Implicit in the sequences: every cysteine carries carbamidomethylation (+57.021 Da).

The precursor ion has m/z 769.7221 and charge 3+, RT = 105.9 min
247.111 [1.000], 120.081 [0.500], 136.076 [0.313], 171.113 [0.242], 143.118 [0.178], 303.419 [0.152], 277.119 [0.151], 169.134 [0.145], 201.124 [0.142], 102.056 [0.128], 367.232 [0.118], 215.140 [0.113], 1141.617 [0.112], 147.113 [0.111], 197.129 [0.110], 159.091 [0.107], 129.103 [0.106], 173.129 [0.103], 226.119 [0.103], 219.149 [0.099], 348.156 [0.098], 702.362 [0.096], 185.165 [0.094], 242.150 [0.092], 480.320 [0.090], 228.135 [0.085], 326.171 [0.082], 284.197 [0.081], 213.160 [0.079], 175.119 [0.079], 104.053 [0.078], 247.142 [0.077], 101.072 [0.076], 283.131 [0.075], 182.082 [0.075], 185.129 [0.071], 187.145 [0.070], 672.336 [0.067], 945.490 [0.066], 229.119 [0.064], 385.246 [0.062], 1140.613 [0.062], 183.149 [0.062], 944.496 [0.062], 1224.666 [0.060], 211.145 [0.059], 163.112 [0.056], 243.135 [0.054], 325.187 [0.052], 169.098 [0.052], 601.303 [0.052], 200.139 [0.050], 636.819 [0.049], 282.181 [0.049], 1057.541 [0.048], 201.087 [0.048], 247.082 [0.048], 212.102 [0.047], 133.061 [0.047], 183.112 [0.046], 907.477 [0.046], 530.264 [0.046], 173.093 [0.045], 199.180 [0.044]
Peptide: AVLTIDETGTEAAAATVFEAVPM (low, 60%) or another sequence or form (low, 40%)
Measured neutral mass: 2306.144 Da
Assignments:
y2 247.111
b2 171.113
b3 284.197
b4 385.246
b4-H2O 367.232
b5-H2O 480.320
a2 143.118
internal FEA 348.156
imm. E 102.056
imm. M 104.053
imm. F 120.081

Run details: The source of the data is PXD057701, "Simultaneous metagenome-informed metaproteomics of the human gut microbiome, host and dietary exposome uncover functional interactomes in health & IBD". Species in the dataset: Homo sapiens and Mus musculus. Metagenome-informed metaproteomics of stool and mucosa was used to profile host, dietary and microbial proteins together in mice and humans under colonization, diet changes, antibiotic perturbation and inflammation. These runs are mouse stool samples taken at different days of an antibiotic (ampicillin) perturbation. Proteins were proteolysed with trypsin. Note that fragmentation was by HCD.